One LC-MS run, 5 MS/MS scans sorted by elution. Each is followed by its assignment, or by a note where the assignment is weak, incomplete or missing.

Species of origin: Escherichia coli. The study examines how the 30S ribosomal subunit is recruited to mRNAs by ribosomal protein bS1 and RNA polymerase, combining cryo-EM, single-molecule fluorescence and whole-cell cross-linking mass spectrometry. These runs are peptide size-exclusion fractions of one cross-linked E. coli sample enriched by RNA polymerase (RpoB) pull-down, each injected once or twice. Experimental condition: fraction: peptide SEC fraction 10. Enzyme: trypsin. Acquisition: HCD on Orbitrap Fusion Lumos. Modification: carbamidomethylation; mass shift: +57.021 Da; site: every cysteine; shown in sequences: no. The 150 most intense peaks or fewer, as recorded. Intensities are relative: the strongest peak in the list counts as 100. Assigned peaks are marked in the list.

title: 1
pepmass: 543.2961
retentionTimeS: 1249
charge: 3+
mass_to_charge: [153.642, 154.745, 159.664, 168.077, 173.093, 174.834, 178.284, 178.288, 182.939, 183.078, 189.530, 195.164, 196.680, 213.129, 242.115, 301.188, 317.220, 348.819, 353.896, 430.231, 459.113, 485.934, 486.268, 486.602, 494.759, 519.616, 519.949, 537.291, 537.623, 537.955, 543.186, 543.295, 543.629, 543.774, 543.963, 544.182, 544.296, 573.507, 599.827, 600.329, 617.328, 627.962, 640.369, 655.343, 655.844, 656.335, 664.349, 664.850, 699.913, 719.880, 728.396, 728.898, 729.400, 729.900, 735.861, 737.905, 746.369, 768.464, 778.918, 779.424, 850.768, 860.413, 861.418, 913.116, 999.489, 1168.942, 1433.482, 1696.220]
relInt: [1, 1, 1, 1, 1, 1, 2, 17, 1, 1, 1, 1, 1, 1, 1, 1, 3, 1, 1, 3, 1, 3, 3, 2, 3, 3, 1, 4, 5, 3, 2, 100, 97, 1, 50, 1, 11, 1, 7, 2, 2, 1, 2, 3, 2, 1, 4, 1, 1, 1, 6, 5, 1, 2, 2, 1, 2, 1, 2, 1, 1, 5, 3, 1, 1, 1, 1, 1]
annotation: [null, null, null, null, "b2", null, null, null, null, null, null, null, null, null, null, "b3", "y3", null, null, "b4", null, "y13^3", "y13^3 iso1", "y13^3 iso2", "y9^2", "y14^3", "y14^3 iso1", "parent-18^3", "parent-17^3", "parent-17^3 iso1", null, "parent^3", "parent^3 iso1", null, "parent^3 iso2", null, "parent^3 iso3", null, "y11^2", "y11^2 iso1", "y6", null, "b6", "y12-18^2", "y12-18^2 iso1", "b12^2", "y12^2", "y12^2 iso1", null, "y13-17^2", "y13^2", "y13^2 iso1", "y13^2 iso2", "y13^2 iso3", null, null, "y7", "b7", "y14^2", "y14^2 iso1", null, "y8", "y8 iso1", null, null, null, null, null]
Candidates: {"ATKEPIKNEANN[+0.9840]GLK": "95%"}
Species: Escherichia coli

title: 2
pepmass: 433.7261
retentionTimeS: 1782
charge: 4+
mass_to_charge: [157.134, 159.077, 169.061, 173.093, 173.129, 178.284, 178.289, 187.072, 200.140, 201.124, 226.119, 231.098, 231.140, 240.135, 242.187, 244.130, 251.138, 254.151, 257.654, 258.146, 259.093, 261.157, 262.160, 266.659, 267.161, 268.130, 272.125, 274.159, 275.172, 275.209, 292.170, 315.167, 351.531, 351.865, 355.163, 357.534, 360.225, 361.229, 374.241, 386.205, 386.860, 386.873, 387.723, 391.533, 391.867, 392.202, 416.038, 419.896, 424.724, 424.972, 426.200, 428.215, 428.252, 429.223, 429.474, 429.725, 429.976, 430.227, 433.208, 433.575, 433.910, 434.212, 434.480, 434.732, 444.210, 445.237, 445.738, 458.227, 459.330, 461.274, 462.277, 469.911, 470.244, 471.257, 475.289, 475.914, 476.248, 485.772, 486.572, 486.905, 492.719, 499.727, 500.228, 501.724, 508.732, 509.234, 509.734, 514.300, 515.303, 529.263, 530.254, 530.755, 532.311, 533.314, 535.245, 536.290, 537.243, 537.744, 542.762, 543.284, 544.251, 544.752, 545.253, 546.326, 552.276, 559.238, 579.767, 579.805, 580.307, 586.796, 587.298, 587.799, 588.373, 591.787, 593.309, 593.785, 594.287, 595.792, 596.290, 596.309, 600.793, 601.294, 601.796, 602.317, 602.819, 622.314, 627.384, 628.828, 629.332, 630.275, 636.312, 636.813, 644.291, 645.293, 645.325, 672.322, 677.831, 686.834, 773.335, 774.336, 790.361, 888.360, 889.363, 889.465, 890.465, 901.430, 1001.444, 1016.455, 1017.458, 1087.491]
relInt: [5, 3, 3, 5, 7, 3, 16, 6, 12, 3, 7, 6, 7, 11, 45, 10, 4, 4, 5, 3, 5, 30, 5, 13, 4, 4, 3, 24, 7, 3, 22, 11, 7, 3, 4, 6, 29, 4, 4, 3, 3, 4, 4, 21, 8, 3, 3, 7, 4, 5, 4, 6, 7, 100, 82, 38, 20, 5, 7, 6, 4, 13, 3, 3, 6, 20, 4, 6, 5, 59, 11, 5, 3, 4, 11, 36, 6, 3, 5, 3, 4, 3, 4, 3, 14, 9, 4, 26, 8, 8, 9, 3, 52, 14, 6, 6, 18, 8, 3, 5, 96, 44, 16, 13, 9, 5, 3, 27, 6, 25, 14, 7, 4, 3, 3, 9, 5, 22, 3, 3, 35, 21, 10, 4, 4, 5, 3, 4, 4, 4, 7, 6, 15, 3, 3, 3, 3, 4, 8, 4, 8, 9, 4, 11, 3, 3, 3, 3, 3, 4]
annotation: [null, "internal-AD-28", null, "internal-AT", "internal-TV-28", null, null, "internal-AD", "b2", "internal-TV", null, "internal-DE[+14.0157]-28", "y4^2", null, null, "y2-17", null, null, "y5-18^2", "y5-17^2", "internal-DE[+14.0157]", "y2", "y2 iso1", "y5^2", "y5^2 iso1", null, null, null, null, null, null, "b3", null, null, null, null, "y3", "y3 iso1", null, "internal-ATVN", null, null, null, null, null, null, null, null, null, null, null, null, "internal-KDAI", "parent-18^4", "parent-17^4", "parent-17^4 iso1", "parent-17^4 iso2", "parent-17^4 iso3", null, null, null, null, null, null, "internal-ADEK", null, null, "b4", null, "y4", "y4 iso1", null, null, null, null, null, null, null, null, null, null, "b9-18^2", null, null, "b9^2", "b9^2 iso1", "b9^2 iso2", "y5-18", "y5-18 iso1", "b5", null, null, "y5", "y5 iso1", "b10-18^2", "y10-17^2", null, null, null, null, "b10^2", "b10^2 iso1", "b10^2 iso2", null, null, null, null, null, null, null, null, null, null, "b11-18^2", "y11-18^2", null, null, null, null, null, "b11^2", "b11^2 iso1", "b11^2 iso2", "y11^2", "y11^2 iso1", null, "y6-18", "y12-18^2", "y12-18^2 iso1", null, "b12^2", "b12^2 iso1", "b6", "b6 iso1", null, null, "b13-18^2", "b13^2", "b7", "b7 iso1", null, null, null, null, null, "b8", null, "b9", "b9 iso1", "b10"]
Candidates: {"AKDE[+14.0157]ADEKDAIATVNK": "75%"}

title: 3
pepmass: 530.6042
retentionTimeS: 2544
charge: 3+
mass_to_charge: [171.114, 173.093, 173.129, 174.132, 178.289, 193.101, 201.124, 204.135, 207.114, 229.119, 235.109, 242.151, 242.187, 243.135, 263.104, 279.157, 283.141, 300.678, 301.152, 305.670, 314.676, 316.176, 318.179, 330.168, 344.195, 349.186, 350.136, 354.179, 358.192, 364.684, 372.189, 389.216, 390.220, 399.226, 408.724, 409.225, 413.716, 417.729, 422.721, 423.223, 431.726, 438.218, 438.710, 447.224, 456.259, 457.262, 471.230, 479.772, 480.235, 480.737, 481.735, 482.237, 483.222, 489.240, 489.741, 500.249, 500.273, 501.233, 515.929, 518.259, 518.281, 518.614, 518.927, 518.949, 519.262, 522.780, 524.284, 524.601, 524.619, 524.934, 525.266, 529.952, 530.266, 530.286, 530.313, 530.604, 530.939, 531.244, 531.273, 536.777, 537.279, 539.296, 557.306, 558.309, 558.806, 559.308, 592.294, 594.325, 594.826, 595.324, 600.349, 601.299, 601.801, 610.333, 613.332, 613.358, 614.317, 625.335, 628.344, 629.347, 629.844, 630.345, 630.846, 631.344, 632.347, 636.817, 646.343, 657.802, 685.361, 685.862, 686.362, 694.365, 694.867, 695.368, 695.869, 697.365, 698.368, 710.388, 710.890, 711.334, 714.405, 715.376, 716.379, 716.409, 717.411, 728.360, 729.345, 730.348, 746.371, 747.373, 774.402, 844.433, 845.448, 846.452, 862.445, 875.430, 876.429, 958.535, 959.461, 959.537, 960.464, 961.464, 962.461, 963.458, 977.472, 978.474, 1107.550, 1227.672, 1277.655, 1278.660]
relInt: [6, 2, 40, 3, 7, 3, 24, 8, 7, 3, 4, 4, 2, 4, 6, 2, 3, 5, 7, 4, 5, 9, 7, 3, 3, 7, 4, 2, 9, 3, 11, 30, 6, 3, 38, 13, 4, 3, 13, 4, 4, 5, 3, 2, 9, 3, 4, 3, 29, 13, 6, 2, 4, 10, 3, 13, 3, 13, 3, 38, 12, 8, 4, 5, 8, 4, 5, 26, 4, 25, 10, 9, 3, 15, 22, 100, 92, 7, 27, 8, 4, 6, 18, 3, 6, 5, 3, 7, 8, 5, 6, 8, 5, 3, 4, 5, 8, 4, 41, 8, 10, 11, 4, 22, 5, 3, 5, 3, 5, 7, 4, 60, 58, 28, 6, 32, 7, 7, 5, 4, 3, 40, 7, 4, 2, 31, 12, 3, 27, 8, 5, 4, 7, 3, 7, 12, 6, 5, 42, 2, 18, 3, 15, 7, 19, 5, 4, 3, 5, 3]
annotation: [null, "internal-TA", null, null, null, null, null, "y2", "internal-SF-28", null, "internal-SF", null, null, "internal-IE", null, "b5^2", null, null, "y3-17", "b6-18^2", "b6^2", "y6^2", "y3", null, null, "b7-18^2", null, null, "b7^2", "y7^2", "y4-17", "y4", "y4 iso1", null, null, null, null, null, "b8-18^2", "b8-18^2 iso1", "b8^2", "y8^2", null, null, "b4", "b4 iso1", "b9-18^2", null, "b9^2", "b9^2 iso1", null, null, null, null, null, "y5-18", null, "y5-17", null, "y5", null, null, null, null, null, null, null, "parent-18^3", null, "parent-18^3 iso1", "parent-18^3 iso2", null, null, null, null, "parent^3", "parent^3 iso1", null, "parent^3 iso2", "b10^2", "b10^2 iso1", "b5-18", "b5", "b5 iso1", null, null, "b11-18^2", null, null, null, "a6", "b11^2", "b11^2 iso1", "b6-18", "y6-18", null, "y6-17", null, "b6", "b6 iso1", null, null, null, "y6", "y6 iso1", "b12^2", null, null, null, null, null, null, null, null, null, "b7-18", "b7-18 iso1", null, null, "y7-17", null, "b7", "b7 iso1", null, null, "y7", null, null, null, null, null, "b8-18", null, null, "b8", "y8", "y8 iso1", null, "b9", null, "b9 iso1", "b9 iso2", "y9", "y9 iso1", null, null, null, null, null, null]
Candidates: {"LRGETASFD[-18.0106]IEANGK": "85%"}
Species: Escherichia coli

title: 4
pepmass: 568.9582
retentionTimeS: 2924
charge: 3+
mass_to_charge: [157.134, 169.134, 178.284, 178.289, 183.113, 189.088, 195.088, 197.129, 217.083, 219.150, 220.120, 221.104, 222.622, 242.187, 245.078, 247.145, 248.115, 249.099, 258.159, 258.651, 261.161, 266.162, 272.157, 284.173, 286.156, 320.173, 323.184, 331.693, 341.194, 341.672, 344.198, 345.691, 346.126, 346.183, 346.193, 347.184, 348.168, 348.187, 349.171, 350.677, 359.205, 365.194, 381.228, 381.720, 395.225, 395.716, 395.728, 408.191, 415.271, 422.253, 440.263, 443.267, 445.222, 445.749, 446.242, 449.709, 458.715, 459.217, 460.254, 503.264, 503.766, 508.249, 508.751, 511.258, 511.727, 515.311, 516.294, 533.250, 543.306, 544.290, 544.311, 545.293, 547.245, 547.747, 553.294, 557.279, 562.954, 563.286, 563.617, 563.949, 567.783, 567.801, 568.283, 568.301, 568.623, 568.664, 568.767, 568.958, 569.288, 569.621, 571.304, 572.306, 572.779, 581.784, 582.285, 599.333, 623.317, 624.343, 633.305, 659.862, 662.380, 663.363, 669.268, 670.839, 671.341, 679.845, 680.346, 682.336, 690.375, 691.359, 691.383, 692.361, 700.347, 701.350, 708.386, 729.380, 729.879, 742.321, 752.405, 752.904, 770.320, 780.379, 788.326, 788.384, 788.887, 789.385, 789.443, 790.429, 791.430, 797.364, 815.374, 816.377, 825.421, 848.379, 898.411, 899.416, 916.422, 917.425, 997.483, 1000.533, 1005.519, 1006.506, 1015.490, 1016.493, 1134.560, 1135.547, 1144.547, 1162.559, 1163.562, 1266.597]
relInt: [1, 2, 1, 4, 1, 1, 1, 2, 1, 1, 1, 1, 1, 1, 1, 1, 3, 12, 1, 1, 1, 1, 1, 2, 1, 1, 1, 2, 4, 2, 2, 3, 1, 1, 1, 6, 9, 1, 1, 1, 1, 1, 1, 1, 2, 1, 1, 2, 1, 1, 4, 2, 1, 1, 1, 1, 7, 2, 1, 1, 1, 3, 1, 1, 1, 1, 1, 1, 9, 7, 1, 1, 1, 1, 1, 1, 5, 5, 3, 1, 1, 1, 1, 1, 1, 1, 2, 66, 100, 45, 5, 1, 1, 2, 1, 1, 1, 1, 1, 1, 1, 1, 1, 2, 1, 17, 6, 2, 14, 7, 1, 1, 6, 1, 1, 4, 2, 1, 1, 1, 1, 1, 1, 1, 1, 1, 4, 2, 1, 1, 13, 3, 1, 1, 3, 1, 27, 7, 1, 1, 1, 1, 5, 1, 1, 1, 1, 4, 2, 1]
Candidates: no reliable match

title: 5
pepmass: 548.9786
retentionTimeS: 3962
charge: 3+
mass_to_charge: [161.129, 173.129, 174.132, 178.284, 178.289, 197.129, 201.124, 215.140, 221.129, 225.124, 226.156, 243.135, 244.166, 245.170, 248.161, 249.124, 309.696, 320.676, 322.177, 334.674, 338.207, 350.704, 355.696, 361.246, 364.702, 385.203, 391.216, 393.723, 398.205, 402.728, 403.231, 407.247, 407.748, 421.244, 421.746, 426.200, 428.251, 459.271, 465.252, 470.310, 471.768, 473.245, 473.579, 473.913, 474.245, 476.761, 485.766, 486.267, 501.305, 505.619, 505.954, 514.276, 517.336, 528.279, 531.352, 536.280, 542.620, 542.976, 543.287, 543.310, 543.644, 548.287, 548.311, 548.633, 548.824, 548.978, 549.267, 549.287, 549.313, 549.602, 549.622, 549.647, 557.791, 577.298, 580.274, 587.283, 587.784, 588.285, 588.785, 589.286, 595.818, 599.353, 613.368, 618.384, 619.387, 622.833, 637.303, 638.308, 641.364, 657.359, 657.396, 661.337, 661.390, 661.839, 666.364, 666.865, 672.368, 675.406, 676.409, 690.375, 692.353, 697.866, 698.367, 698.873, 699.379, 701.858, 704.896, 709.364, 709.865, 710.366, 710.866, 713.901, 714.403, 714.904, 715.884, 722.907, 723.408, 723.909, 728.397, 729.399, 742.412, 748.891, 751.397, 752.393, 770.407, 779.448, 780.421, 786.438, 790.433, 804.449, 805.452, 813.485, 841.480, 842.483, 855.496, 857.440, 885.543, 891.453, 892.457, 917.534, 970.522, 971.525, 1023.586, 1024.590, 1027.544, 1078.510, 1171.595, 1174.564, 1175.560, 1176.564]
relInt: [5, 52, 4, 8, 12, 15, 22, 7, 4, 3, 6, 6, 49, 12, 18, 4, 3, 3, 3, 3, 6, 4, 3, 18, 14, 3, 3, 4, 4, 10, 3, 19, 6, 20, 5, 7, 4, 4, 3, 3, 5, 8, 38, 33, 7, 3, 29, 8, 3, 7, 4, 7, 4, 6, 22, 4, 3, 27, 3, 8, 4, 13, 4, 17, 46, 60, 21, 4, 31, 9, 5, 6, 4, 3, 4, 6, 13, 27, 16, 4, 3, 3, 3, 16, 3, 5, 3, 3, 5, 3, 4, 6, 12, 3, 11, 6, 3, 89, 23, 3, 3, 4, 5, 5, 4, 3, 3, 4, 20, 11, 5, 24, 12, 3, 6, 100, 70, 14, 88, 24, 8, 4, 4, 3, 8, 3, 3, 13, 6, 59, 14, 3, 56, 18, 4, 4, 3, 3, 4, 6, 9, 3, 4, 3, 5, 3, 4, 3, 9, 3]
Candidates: none found